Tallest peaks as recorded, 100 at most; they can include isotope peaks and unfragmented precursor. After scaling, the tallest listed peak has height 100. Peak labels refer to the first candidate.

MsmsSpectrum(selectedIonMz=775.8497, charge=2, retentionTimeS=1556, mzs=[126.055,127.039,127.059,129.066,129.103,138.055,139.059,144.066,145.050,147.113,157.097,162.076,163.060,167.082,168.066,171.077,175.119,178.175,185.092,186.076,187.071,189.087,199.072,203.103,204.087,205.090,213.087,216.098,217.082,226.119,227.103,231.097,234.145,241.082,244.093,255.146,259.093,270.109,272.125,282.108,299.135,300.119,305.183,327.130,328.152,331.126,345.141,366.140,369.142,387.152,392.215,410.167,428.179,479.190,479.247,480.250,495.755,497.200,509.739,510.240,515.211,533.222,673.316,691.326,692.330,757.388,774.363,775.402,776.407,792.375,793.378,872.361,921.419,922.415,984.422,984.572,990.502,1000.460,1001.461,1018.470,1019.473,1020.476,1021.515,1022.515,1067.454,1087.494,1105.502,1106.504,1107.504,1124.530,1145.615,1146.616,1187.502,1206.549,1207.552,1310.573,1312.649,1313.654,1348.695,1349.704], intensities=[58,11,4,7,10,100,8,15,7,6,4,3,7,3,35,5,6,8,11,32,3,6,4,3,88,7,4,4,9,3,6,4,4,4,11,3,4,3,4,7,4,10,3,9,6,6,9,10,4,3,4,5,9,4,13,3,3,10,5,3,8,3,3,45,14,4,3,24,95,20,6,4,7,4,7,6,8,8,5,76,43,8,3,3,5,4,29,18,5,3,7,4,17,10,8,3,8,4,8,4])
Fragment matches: y1 +K at 147.113 | y2 +S at 234.145 | y3 +A at 305.183 | y4 +S at 392.215 | y5 +S at 479.247 | y7 +PD at 691.326 | y8 +T at 792.375 | y9 +E at 921.419 | y10 +P at 1018.470 | y10^2+ at 509.739 | y11 +S at 1105.502 | y12 +T at 1206.549 | b2 +GA at 129.066 | b3 +D at 244.093 | b4 +T at 345.141 | b6 +TS at 533.222 | y1-18 at 129.103 | y7-18 at 673.316 | y10-18 at 1000.460 | y11-18 at 1087.494 | b4-18 at 327.130 | b5-18 at 428.179 | b6-18 at 515.211 | a3 at 216.098 | internal-PDS-18 at 282.108 | internal-PDS at 300.119 | internal-PET at 328.152 | internal-PDSS at 387.152 | y5 isotope at 480.250 | y10^2+ isotope at 510.240 | y7 isotope at 692.330 | y8 isotope at 793.378 | y9 isotope at 922.415 | y10-18 isotope at 1001.461 | y10 isotope at 1019.473 | y10 2nd isotope at 1020.476 | y11 isotope at 1106.504 | y11 2nd isotope at 1107.504 | y12 isotope at 1207.552
Sequences that fit: {"GADTTSPETPDSSASK": "99%"}
Formula: C61H99N17O30
Calculated mass: 1549.6744 Da
Precursor mass error: +6.7 ppm
Bonds covered: 13 of 15
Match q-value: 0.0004
Observed mass: 1549.685 Da
Cleavage: one end was not made by the enzyme
Stretches of unproven order: G1-A2, P10-D11

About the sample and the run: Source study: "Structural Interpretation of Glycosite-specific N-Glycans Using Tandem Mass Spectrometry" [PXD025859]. Sample details: organism: Mus musculus; material: brain; treatment: sialidase. The protease used was trypsin. MS2 spectra: HCD, acquired on Orbitrap Fusion Lumos.